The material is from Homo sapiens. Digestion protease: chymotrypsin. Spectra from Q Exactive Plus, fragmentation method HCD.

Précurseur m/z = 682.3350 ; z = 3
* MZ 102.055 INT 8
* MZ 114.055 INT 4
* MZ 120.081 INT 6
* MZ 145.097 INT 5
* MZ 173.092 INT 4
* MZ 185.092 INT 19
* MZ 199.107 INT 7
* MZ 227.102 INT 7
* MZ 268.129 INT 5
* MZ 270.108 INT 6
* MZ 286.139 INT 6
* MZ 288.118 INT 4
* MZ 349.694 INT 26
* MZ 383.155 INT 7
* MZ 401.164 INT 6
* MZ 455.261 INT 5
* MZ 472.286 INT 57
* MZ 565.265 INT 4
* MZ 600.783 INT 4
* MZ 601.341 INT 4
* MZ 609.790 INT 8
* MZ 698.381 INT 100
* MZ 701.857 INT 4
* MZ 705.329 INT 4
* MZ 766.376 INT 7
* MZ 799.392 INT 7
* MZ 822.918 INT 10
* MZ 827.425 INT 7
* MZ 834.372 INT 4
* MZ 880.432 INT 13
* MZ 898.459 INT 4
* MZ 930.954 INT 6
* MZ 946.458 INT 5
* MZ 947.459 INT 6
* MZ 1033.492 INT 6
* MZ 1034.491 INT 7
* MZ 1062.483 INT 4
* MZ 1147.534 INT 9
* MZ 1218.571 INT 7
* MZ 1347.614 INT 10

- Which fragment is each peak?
  472.286 -> y4; 698.381 -> y6; 349.694 -> y6++; 827.425 -> y7; 898.459 -> y8; 701.857 -> y12++; 766.376 -> y13++; 822.918 -> y14++; 880.432 -> y15++; 930.954 -> y16++; 114.055 -> b1; 185.092 -> b2; 286.139 -> b3; 401.164 -> b4; 799.392 -> b7; 946.458 -> b8; 1033.492 -> b9; 1147.534 -> b10; 1218.571 -> b11; 609.790 -> b11++; 1347.614 -> b12; 455.261 -> y4-NH3; 268.129 -> b3-H2O; 383.155 -> b4-H2O; 565.265 -> b10-H2O++; 600.783 -> b11-H2O++; 145.097 -> internal AT-CO; 173.092 -> internal AT; 199.107 -> internal EP-CO; 227.102 -> internal EP; 270.108 -> internal ATD-H2O; 288.118 -> internal ATD; 102.055 -> E immonium; 120.081 -> F immonium; 947.459 -> b8 M+1; 1034.491 -> b9 M+1

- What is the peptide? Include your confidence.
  {"[+42.0106]-AATDLERFSNAEPEPRSL": "99%"}

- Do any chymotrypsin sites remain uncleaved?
  The sequence shows 2: after L5 and F8.